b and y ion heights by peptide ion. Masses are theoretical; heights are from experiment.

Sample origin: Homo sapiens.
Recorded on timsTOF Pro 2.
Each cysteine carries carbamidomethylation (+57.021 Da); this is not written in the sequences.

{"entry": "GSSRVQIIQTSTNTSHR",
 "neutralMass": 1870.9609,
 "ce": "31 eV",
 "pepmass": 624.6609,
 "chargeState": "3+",
 "mass": [308.16, 364.71, 388.19, 485.28, 500.26, 572.79, 615.32, 629.33, 629.84, 693.36, 715.35, 728.40, 1144.57, 1257.65, 1258.68],
 "rel": [0.12, 0.06, 0.02, 0.05, 0.04, 0.06, 1.00, 0.18, 0.09, 0.06, 0.01, 0.17, 0.03, 0.01, 0.01],
 "ann": ["b6^2", "b7^2", "b4", "b9^2", "y4", "y10^2", "b6", "y11^2", "b12^2", "y12^2", "y6", "b7", "y10", "y11", "b12"]}

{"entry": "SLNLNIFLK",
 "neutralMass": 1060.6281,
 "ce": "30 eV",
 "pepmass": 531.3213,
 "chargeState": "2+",
 "mass": [260.20, 407.27, 520.35, 542.29, 634.39, 655.38, 747.48, 802.45, 861.52, 974.60],
 "rel": [0.38, 1.00, 0.34, 0.50, 0.50, 0.35, 0.42, 0.18, 0.43, 0.17],
 "ann": ["y2", "y3", "y4", "b5", "y5", "b6", "y6", "b7", "y7", "y8"]}

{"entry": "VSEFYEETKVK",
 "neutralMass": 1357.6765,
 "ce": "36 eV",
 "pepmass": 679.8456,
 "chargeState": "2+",
 "mass": [316.15, 374.28, 463.22, 475.32, 604.37, 626.28, 733.41, 884.37, 896.47, 1043.54, 1113.51, 1172.58, 1259.62],
 "rel": [0.98, 0.34, 1.00, 0.54, 0.39, 0.16, 0.82, 0.42, 0.42, 0.75, 0.46, 0.22, 0.60],
 "ann": ["b3", "y3", "b4", "y4", "y5", "b5", "y6", "b7", "y7", "y8", "b9", "y9", "y10"]}

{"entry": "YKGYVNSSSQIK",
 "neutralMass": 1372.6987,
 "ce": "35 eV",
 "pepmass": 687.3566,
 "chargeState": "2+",
 "mass": [292.17, 475.29, 649.35, 763.39, 862.46, 1025.53, 1082.55],
 "rel": [0.15, 0.53, 0.28, 0.19, 0.48, 1.00, 0.38],
 "ann": ["b2", "y4", "y6", "y7", "y8", "y9", "y10"]}

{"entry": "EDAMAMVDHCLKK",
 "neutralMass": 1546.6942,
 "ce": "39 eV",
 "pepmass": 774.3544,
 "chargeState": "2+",
 "mass": [245.08, 316.11, 388.29, 447.15, 518.19, 548.32, 649.23, 685.38, 748.30, 800.41, 863.33, 899.48, 1030.52, 1101.55, 1160.42, 1232.59, 1303.63, 1401.60],
 "rel": [0.60, 1.00, 0.42, 0.21, 0.39, 0.47, 0.40, 0.57, 0.16, 0.48, 0.18, 0.10, 0.26, 0.58, 0.19, 0.18, 0.38, 0.09],
 "ann": ["b2", "b3", "y3", "b4", "b5", "y4", "b6", "y5", "b7", "y6", "b8", "y7", "y8", "y9", "b10", "y10", "y11", "b12"]}

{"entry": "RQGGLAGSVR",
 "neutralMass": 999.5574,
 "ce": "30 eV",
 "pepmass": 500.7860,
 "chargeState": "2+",
 "mass": [274.19, 285.17, 342.19, 361.22, 399.21, 418.24, 489.28, 512.29, 583.33, 602.36, 640.35, 659.38, 716.40, 727.38, 826.45, 844.46],
 "rel": [0.08, 0.76, 0.44, 0.70, 0.59, 0.09, 0.16, 0.24, 0.34, 0.53, 0.59, 0.09, 1.00, 0.79, 0.21, 0.34],
 "ann": ["y2", "b2", "b3", "y3", "b4", "y4", "y5", "b5", "b6", "y6", "b7", "y7", "y8", "b8", "b9", "y9"]}

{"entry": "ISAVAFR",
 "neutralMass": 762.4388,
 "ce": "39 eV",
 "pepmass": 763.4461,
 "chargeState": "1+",
 "mass": [201.12, 272.16, 322.19, 371.23, 442.27, 492.29, 563.33],
 "rel": [0.52, 1.00, 0.93, 0.42, 0.67, 0.58, 0.42],
 "ann": ["b2", "b3", "y2", "b4", "b5", "y4", "y5"]}

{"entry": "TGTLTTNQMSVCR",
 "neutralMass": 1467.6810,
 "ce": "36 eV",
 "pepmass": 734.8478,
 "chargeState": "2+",
 "mass": [260.12, 335.15, 373.21, 434.22, 474.26, 521.25, 575.30, 652.29, 689.35, 780.35, 817.41, 894.39, 948.45, 995.44, 1096.49, 1209.57, 1294.58, 1310.62],
 "rel": [0.96, 0.95, 0.79, 0.32, 0.60, 0.09, 0.09, 0.65, 0.08, 0.54, 0.10, 0.49, 0.10, 1.00, 0.88, 0.97, 0.08, 0.17],
 "ann": ["b3", "y2", "b4", "y3", "b5", "y4", "b6", "y5", "b7", "y6", "b8", "y7", "b9", "y8", "y9", "y10", "b12", "y11"]}

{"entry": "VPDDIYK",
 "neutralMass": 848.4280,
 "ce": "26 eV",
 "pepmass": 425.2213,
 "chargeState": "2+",
 "mass": [310.18, 423.26, 538.29, 653.31, 750.37],
 "rel": [0.33, 0.66, 0.82, 0.84, 1.00],
 "ann": ["y2", "y3", "y4", "y5", "y6"]}